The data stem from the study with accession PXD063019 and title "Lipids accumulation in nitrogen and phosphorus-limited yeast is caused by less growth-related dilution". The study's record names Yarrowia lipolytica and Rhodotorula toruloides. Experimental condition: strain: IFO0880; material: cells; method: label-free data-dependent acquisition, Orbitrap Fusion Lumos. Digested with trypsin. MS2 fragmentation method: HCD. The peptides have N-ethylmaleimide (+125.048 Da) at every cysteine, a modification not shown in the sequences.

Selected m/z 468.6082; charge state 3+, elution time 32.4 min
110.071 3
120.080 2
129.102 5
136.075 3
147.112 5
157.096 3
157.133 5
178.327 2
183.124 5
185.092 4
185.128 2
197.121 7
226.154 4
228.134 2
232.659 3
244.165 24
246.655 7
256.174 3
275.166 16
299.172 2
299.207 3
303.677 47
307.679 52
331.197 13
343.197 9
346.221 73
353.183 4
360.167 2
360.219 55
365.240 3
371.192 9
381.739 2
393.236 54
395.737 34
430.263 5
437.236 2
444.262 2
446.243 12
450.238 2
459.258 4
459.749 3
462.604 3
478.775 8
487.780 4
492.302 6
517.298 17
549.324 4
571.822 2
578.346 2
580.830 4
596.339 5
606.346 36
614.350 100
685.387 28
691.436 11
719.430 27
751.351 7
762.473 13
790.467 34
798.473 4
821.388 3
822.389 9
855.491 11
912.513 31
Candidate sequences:
1) RVHVGGLAPSVSPK [99%]
Modifications: none; Formula: C62H106N20O17; Monoisotopic mass: 1402.8045 Da; Precursor mass error: -1.2 ppm; Explained intensity: 84%; Bond coverage: 12 of 13; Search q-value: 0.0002
Annotation:
  147.112 y1+
  244.165 y2+
  331.197 y3+
  430.263 y4+
  517.298 y5+
  614.350 y6+
  307.679 y6++
  685.387 y7+
  343.197 y7++
  798.473 y8+
  855.491 y9+
  912.513 y10+
  256.174 b2+
  393.236 b3+
  197.121 b3++
  492.302 b4+
  246.655 b4++
  549.324 b5+
  275.166 b5++
  606.346 b6+
  303.677 b6++
  719.430 b7+
  360.219 b7++
  790.467 b8+
  395.737 b8++
  444.262 b9++
  487.780 b10++
  580.830 b12++
  129.102 y1-H2O+
  226.154 y2-H2O+
  157.096 y3-H2O++
  596.339 y6-H2O+
  120.080 b2-NH3++
  478.775 b10-H2O++
  571.822 b12-H2O++
  365.240 a3+
  691.436 a7+
  762.473 a8+
  462.604 precursor-H2O+++
  157.133 int(LA-CO)
  185.092 int(PS)
  185.128 int(LA)
  228.134 int(GGL)
  299.172 int(GGLA)
  371.192 int(PSVS)
  110.071 imm H